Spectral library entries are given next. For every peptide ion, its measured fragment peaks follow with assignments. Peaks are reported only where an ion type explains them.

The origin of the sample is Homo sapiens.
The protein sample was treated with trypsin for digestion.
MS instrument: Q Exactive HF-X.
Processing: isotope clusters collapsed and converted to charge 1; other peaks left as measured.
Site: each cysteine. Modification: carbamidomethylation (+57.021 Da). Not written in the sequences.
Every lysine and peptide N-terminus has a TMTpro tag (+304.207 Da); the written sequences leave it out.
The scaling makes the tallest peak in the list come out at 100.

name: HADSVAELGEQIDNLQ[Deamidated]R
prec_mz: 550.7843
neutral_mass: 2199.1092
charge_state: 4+
mass: [110.072, 112.087, 158.093, 175.119, 287.135, 304.162, 305.214, 343.161, 417.246, 514.263, 531.289, 646.316, 715.370, 759.401, 786.443, 814.438, 857.480, 870.431, 885.475, 986.524, 1014.518, 1127.599, 1184.624]
height: [100.0, 8.0, 17.6, 87.3, 6.2, 8.0, 14.1, 5.6, 8.7, 8.9, 31.6, 40.8, 6.9, 17.6, 12.2, 10.5, 10.6, 5.7, 25.9, 13.8, 39.2, 5.7, 12.5]
ion: ["imm(H)", "imm(R-NH3)", "y1-NH3", "y1", "y2-NH3", "y2", "cleaved tag", "IDN internal", "y3", "y4-NH3", "y4", "y5", "b4", "y6", "a5", "b5", "a6", "y7-NH3", "b6", "a7", "b7", "b8", "b9"]
Confidence: near certain

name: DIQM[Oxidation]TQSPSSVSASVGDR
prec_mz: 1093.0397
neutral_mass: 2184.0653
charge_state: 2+
mass: [112.087, 158.092, 175.119, 305.214, 330.141, 347.167, 420.241, 446.236, 505.331, 533.267, 533.326, 604.305, 633.389, 661.385, 691.337, 744.422, 790.406, 808.421, 845.466, 877.437, 973.527, 1037.524, 1124.557, 1148.554, 1259.588, 1276.613, 1377.661, 1460.698, 1588.757, 1701.842, 1993.943]
height: [6.1, 6.8, 100.0, 9.4, 7.6, 12.2, 97.6, 8.3, 20.1, 12.5, 38.5, 10.2, 17.2, 54.5, 22.4, 16.4, 8.9, 9.0, 7.2, 10.4, 17.9, 17.8, 12.1, 39.3, 14.6, 27.7, 31.6, 27.2, 17.0, 43.4, 7.9]
ion: ["imm(R-NH3)", "y1-NH3", "y1", "cleaved tag", "y3-NH3", "y3", "b1", "y4", "a2", "y5", "b2", "y6", "a3", "b3", "y7", "b4-CH4SO", "y8", "b4", "b5-CH4SO", "y9", "b6-CH4SO", "b6", "b7", "y12", "y13-NH3", "y13", "y14", "y15-CH4SO", "y16-CH4SO", "y17-CH4SO", "b17-NH3"]
Confidence: near certain